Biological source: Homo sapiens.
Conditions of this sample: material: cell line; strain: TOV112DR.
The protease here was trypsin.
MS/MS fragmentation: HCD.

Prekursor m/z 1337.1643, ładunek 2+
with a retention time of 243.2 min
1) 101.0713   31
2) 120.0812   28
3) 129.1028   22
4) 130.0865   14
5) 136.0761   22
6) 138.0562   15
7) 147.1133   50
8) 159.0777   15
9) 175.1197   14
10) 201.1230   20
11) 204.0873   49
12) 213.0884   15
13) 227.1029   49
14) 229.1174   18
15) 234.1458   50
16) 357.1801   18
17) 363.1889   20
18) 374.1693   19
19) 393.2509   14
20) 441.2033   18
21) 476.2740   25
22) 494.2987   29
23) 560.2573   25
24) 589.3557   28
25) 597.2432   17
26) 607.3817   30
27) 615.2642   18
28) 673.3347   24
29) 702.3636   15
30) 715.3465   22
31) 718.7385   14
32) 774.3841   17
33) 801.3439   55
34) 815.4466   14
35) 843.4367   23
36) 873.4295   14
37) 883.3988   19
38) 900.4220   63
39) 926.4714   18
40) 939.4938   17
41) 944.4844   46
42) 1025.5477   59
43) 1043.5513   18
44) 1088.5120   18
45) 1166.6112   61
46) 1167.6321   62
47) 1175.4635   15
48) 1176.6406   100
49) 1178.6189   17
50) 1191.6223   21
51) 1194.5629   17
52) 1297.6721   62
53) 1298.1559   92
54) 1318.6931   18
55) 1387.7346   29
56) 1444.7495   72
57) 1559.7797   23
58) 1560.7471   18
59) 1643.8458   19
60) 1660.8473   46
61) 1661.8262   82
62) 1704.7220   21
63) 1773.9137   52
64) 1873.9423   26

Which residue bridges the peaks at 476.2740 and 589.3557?
The interval measures 113.0817 and matches leucine or isoleucine (L/I), residue mass 113.0841.

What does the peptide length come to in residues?
Peptide length = 23 residues.

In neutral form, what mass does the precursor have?
Neutral mass = 2 × (m/z − 1.00728) = 2672.314 Da.

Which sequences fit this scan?
EEDLQWVLTDGPNPPYMVLLESK
Certainty: high, 99%

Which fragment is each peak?
immonium Q 101.0713; y1-H2O 129.1028; y1-NH3 130.0865; immonium Y 136.0761; y1 147.1133; y2 234.1458; internal DLQ 357.1801; y3 363.1889; y4 476.2740; y5 589.3557; b5 615.2642; b6 801.3439; b7 900.4220; y10 1176.6406; y12 1387.7346; y13 1444.7495; y14 1559.7797; y16 1773.9137

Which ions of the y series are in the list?
y1, y2, y3, y4, y5, y10, y12, y13, y14 and y16.

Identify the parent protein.
Nicastrin (NCSTN, Q92542), residues 79 to 101.